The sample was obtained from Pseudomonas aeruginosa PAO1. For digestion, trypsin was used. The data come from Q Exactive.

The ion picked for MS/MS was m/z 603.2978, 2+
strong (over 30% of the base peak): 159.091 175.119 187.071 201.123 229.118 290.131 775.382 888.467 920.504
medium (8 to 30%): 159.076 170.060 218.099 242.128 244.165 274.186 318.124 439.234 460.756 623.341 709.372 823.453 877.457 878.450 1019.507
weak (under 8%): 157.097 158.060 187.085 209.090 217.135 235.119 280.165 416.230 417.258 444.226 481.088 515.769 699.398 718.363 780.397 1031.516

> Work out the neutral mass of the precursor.
First m/z − 1.00728, then × 2: 1204.581 Da.

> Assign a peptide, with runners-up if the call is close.
WMLGDWGGKR, probability 99%

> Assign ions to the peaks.
888.467 = y8, 775.382 = y7, 290.131 = a2, 159.091 = Imm-W, 175.119 = y1, 1019.507 = y9, 318.124 = b2, 718.363 = y6, 417.258 = y4